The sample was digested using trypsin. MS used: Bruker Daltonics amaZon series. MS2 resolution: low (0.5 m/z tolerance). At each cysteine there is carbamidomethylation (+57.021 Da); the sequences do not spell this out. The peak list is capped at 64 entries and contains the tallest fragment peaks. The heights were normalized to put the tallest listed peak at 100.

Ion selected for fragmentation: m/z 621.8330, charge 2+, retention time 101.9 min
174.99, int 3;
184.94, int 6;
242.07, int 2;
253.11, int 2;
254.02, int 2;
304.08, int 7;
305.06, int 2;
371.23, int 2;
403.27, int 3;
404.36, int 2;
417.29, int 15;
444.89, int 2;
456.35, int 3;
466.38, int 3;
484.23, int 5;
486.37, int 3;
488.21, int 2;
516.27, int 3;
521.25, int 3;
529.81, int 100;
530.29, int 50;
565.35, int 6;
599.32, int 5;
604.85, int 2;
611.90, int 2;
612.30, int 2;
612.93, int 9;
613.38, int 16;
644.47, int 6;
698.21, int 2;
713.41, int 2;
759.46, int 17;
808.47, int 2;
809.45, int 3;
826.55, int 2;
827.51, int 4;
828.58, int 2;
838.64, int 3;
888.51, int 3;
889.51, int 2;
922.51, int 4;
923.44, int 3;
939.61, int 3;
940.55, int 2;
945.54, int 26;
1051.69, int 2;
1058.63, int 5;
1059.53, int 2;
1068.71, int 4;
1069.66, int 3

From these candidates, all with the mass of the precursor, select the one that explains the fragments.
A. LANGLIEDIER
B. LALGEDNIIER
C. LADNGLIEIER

B

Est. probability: 99%
Identified fragments:
y2: 304.08
y3: 417.29
y7(2+): 444.89
a5: 456.35
b5-18: 466.38
b5: 484.23
y9(2+): 529.81
y4: 530.29
y10(2+): 565.35
b6: 599.32
precursor-18(2+): 612.93
y5: 644.47
b7: 713.41
y6: 759.46
b8-18: 808.47
b8-17: 809.45
b8: 826.55
y7: 888.51
y7 M+1: 889.51
b9-17: 922.51
b9: 939.61
y8: 945.54
b10-17: 1051.69
y9: 1058.63
y9 M+1: 1059.53
b10: 1068.71
b10 M+1: 1069.66